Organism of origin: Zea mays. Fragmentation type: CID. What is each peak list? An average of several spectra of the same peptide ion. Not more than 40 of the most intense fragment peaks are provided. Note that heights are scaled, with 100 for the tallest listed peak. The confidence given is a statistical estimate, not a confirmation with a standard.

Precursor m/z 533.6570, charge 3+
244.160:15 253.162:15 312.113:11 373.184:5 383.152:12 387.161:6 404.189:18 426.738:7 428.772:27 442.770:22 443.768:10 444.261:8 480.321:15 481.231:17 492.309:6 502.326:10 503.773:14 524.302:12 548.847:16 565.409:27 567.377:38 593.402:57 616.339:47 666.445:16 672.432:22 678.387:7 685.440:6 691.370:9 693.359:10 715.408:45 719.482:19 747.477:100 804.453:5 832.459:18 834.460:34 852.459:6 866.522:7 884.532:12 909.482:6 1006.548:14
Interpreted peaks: 244.160 [y2 +PK], 404.189 [y3 +C[Carbamidomethyl]], 616.339 [y5 +LV], 715.408 [y6 +V], 852.459 [y7 +H], 426.738 [y7²⁺], 909.482 [y8 +G], 1006.548 [y9 +P], 503.773 [y9²⁺], 480.321 [b4], 593.402 [b5 +L], 747.477 [b7 +PG], 884.532 [b8 +H], 442.770 [b8²⁺], 492.309 [b9²⁺ +V], 548.847 [b10²⁺ +L], 678.387 [b12²⁺ +VC[Carbamidomethyl]], 387.161 [y3-NH3], 253.162 [b2-NH3], 672.432 [b6-H2O], 866.522 [b8-H2O], 565.409 [a5], 719.482 [a7], 373.184 [int. LVC[Carbamidomethyl]]
Peptide: LRPLLPGHVLVC[Carbamidomethyl]PK
Confidence in the match: very high, 99%
Could also be: none found
Modifications: carbamidomethylation on C12
Calculated monoisotopic mass: 1597.9490 Da
Bonds covered: 9 of 13
Order not shown by the fragments: L1-L4, P13-K14